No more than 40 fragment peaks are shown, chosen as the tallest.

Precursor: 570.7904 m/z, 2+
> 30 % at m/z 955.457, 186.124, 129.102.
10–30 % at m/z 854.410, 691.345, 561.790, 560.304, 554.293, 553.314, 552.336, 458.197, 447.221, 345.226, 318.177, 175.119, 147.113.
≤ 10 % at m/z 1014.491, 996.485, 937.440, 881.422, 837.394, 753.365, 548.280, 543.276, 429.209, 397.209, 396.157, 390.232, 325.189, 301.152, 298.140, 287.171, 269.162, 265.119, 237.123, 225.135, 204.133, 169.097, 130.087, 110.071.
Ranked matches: {"GKTYMLENGK": "99%"}
PTMs: none | Calculated monoisotopic mass: 1139.5645 Da | Precursor error: +1.5 ppm | Intensity explained: 70% | Cleavages seen: 8 of 9 | Protein match: Redoxin domain protein (Amuc_0378, B2UNA5) | Protein positions: 97-106 | Organism: Akkermansia muciniphila | Neutral mass: 1139.566 Da | Order not fixed by the main ion series: G1-K2
Assigned peaks:
  147.113 y1
  204.133 y2
  318.177 y3
  447.221 y4
  560.304 y5
  691.345 y6
  854.410 y7
  955.457 y8
  186.124 b2
  287.171 b3
  937.440 b8
  129.102 y1-H2O
  130.087 y1-NH3
  301.152 y3-NH3
  429.209 y4-H2O
  543.276 y5-NH3
  169.097 b2-NH3
  269.162 b3-H2O
  561.790 precursor-H2O++
  237.123 int. TY-CO
  265.119 int. TY
  396.157 int. TYM

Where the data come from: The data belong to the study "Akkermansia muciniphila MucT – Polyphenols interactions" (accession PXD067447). The analysed material came from Akkermansia muciniphila ATCC BAA-835. The sample: strain: MucT (ATCC BAA-835); material: cells; medium: basal medium; treatment: vehicle control; time: 12 h. The enzyme used for digestion was trypsin. MS instrument: Orbitrap Exploris 480 | fragmentation: HCD.